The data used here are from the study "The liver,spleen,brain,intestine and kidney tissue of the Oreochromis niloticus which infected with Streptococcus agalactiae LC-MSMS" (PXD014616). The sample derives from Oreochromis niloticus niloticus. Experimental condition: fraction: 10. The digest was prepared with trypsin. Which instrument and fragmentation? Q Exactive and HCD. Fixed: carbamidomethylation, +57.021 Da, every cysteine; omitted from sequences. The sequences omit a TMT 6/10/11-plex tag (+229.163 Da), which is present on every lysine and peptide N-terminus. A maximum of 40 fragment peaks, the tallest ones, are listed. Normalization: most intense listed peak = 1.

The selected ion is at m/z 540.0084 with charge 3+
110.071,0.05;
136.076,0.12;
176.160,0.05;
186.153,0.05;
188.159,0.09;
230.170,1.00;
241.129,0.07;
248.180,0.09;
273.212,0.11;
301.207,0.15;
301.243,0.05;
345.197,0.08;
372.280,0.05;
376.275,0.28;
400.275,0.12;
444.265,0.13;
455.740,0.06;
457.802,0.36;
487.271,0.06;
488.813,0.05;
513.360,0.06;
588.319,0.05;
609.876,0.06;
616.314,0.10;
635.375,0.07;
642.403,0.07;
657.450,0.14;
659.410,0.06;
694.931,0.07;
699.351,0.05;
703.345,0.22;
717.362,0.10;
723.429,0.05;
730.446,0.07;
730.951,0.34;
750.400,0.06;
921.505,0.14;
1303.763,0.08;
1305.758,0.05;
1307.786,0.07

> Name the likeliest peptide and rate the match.
AVLENEKK (0.99)

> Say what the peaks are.
m/z 230.170: tag ion
m/z 273.212: a1
m/z 301.207: b1
m/z 372.280: a2
m/z 376.275: y1
m/z 400.275: b2
m/z 488.813: y4^2
m/z 513.360: b3
m/z 609.876: y6^2
m/z 642.403: b4
m/z 659.410: y7^2

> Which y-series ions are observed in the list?
y1, y4, y6 and y7.